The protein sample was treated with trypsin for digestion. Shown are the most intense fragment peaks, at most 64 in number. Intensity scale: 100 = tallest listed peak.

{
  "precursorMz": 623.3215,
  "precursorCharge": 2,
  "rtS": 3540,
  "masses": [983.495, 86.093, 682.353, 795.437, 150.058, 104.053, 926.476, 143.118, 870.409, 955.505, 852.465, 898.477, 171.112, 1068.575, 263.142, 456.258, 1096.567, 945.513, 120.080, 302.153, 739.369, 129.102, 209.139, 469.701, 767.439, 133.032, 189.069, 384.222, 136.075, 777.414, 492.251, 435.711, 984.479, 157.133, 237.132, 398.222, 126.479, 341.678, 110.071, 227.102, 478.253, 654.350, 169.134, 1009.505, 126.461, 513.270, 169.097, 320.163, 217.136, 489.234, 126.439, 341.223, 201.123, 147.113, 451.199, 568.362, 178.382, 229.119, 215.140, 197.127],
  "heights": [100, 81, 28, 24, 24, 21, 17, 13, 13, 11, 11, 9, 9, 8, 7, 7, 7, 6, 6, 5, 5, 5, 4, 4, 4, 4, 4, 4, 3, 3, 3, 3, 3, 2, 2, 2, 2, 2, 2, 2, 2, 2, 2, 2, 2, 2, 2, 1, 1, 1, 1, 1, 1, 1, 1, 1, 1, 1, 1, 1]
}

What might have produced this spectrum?
* LARDPEIMGIM	confident

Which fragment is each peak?
104.053,imm. M
143.118,int(GI-28)
150.058,y1
157.133,a2
171.112,int(GI)
189.069,int(MG)
227.102,int(PE)
263.142,y2
302.153,y3-18
320.163,y3
341.223,b3
341.678,b6(2+)
398.222,b7(2+)
451.199,y4
456.258,b4
492.251,b9(2+)
682.353,b6
767.439,a7
777.414,b7-18
795.437,b7
898.477,a8
926.476,b8
955.505,a9
983.495,b9
1096.567,b10

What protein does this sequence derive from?
STI1 domain-containing protein (SMACR_01394, A0A8S8ZUE7), residues 521 to 531.